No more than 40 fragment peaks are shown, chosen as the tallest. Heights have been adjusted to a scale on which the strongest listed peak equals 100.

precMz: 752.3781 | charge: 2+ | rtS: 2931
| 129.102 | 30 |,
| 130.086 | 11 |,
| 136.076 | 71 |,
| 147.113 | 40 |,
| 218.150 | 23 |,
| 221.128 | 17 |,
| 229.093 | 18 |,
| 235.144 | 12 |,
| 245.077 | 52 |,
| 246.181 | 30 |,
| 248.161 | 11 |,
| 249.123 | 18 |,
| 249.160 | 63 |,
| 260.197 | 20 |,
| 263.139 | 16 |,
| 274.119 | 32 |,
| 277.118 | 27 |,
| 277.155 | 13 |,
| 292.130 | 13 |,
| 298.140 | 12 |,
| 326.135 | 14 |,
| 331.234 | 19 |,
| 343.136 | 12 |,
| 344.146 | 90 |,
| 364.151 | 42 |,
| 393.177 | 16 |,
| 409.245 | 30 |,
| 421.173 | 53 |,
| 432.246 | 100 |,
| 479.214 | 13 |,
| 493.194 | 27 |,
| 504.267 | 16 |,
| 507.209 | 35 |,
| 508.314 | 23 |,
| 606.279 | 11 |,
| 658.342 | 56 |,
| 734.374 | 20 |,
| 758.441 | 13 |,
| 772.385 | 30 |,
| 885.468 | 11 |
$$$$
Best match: YINNNINPEPSTK 99%
Modifications: none
Theoretical neutral mass: 1502.7365 Da
Error: +3.4 ppm
Explained intensity: 39%
Backbone bonds with an ion: 7 of 12
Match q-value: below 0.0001
Protein match: Putative phage tail component domain protein (HMPREF0397_1336, D5RDQ1)
Protein positions: 160-172
Precursor neutral mass: 1502.742 Da
Peak labels: 129.10 [y1-H2O]; 130.09 [y1-NH3]; 136.08 [immonium Y]; 147.11 [y1]; 248.16 [y2]; 249.16 [a2]; 277.16 [b2]; 343.14 [int. NNN]; 432.25 [y4]; 658.34 [y6]; 772.39 [y7]; 885.47 [y8]

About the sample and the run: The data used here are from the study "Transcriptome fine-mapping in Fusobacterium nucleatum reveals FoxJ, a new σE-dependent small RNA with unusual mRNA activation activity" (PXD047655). Sampled organism(s): Fusobacterium nucleatum subsp. nucleatum ATCC 23726. Recorded for this sample: strain: ATCC 23726; material: cells; genome: NZ_CP028109.1. The digesting enzyme was trypsin. Instrument used: Orbitrap Fusion. Fragmentation used: HCD.